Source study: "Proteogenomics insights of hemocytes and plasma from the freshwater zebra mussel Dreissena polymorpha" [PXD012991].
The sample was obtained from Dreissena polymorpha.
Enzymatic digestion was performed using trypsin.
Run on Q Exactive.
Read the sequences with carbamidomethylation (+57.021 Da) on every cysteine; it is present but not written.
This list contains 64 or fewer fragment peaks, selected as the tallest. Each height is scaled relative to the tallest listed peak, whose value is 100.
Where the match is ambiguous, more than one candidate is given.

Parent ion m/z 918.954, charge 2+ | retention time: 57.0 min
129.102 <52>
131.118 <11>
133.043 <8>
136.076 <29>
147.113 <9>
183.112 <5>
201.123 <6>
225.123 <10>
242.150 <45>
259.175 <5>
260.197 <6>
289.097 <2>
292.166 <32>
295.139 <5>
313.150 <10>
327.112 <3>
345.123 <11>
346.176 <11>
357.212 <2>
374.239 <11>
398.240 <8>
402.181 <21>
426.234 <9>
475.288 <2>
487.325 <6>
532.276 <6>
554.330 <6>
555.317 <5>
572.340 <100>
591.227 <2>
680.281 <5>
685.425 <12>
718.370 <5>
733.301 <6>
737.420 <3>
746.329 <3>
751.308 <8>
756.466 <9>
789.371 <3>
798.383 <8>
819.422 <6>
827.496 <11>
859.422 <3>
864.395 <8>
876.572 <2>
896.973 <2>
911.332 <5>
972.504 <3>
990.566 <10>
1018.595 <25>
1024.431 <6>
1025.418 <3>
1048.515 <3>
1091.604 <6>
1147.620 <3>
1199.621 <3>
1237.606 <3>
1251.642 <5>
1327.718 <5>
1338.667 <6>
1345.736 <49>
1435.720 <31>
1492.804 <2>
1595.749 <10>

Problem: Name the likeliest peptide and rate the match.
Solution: LQCPSCTYAAIPTNIK (99%)

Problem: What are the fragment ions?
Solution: 572.340 = y(5) | 129.102 = y(1)-H2O | 242.150 = b(2) | 1435.720 = y(13) | 136.076 = imm(Y) | 402.181 = b(3) | 685.425 = y(6) | 374.239 = y(3) | 345.123 = internal-CPS | 827.496 = y(8) | 990.566 = y(9) | 225.123 = b(2)-NH3 | 1595.749 = y(14) | 313.150 = internal-PTN | 756.466 = y(7) | 147.113 = y(1) | 426.234 = internal-IPTN | 798.383 = y(14)++ | 133.043 = imm(C(cam)) | 1338.667 = y(12) | 260.197 = y(2) | 1091.604 = y(10) | 554.330 = y(5)-H2O | 718.370 = y(13)++ | 1251.642 = y(11) | 295.139 = internal-PTN-H2O | 555.317 = y(5)-NH3 | 789.371 = y(14)-H2O++ | 327.112 = internal-CPS-H2O | 289.097 = internal-QC | 357.212 = y(3)-NH3 | 475.288 = y(4)

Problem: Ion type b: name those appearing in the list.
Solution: b2 and b3.

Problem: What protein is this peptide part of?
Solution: Uncharacterized protein (DPMN_066831, A0A9D3YYN3), residues 22 to 37.

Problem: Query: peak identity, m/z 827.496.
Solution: m/z 827.496 is y(8): the last 8 residues (AAIPTNIK), charge 1+.